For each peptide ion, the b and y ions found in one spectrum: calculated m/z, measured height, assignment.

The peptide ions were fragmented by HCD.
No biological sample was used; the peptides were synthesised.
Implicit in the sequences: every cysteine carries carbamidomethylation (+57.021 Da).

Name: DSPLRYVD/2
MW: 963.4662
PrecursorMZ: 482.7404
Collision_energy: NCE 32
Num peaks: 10
134.0448 20 y(1)
203.0663 17 b(2)
233.1132 5 y(2)
381.7109 100 y(6)²⁺
552.2776 31 y(4)
569.3042 15 b(5)
665.3617 52 y(5)
732.3675 15 b(6)
762.4145 97 y(6)
831.4359 6 b(7)

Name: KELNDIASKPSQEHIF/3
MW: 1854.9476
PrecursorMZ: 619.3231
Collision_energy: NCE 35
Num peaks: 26
166.0863 16 y(1)
258.1448 16 b(2)
279.1703 24 y(2)
371.2289 16 b(3)
416.2292 30 y(3)
429.2112 27 y(7)²⁺
485.2718 8 b(4)
493.2587 5 y(8)²⁺
545.2719 8 y(4)
572.2933 8 y(10)²⁺
600.2988 78 b(5)
628.8353 5 y(11)²⁺
673.3304 5 y(5)
713.3828 32 b(6)
720.8701 22 b(13)²⁺
743.3702 8 y(13)²⁺
760.3624 22 y(6)
784.4199 24 b(7)
789.3995 32 b(14)²⁺
799.9123 5 y(14)²⁺
857.4152 100 y(7)
871.4520 22 b(8)
985.5101 8 y(8)
999.5469 14 b(9)
1072.5422 14 y(9)
1143.5793 8 y(10)

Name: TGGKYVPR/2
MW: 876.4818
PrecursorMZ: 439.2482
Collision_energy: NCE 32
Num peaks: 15
159.0764 13 b(2)
175.1190 15 y(1)
216.0979 2 b(3)
272.1717 26 y(2)
331.7029 6 y(5)²⁺
344.1928 3 b(4)
360.2136 8 y(6)²⁺
371.2401 25 y(3)
388.7243 26 y(7)²⁺
507.2562 5 b(5)
534.3035 100 y(4)
606.3246 3 b(6)
662.3984 10 y(5)
719.4199 19 y(6)
776.4413 13 y(7)

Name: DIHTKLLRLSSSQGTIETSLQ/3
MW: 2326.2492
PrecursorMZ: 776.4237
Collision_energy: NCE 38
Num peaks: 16
147.0764 100 y(1)
229.1183 7 b(2)
260.1605 18 y(2)
366.1772 30 b(3)
467.2249 10 b(4)
595.3198 5 b(5)
676.3882 6 b(12)²⁺
708.4039 4 b(6)
740.4175 9 b(13)²⁺
768.9283 14 b(14)²⁺
810.4336 25 y(15)²⁺
819.4521 16 b(15)²⁺
866.9756 4 y(16)²⁺
875.9941 6 b(16)²⁺
940.5154 4 b(17)²⁺
977.5891 3 b(8)

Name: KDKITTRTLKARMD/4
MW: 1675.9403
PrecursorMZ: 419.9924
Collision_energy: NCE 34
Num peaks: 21
134.0448 7 y(1)
244.1292 18 b(2)
265.0853 3 y(2)
310.6629 2 y(5)²⁺
372.2242 5 b(3)
398.2204 3 y(10)³⁺
417.7287 1 y(7)²⁺
421.1864 7 y(3)
435.9151 2 y(11)³⁺
478.6134 15 y(12)³⁺
492.2235 49 y(4)
495.7793 3 y(8)²⁺
516.9557 23 y(13)³⁺
529.3218 3 b(9)²⁺
546.3032 24 y(9)²⁺
596.8270 100 y(10)²⁺
620.3185 12 y(5)
653.3690 79 y(11)²⁺
717.4165 2 y(12)²⁺
733.4025 2 y(6)
834.4502 3 y(7)

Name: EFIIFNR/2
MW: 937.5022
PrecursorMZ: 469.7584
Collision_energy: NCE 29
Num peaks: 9
175.1190 10 y(1)
275.1608 3 y(4)²⁺
277.1183 24 b(2)
289.1619 11 y(2)
390.2024 3 b(3)
436.2303 92 y(3)
549.3143 100 y(4)
662.3984 52 y(5)
809.4669 2 y(6)

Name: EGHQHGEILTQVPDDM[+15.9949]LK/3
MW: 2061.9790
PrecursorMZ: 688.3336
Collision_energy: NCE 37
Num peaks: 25
147.1128 10 y(1)
187.0713 3 b(2)
260.1969 10 y(2)
295.1275 2 b(5)²⁺
323.6382 10 b(6)²⁺
324.1302 19 b(3)
367.6731 17 y(6)²⁺
388.1595 58 b(7)²⁺
407.2323 13 y(3)
444.7016 42 b(8)²⁺
452.1888 14 b(4)
501.2436 17 b(9)²⁺
522.2592 16 y(4)
551.7675 9 b(10)²⁺
589.2477 17 b(5)
637.2861 13 y(5)
646.2692 9 b(6)
734.3389 100 y(6)
775.3118 69 b(7)
833.4073 13 y(7)
888.3959 49 b(8)
961.4659 2 y(8)
1001.4799 16 b(9)
1102.5276 3 b(10)
1230.5862 3 b(11)